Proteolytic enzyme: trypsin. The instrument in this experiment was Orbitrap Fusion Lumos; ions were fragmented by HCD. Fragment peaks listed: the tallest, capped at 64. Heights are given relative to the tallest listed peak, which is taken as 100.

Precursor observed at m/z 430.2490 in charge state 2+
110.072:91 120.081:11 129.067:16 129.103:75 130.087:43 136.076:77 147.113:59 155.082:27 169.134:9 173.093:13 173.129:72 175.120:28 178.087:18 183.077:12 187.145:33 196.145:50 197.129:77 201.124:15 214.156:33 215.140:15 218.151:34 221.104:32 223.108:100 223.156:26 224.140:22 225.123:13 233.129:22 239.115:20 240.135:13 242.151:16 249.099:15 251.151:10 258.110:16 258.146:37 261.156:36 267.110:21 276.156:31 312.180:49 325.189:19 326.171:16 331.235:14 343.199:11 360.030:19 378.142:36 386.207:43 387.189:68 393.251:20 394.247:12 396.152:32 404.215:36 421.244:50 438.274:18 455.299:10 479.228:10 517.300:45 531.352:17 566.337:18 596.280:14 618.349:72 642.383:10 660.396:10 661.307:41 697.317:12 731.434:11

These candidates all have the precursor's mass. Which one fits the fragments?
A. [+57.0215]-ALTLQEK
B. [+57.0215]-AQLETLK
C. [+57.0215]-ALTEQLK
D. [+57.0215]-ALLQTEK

Answer A: [+57.0215]-ALTLQEK. Ion matches (b and y): 9 for A, 3 for B, 7 for C and 6 for D.

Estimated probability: 0.85
What each peak is:
129.103: y1-H2O
618.349: y5
387.189: y3-NH3
147.113: y1
421.244: p-H2O^2
517.300: y4
130.087: y1-NH3
386.207: y3-H2O
258.146: y2-H2O
404.215: y3
214.156: a2
276.156: y2
224.140: b2-H2O
325.189: b3-H2O
566.337: b5-H2O
438.274: b4-H2O
242.151: b2
129.067: b1
343.199: b3
731.434: y6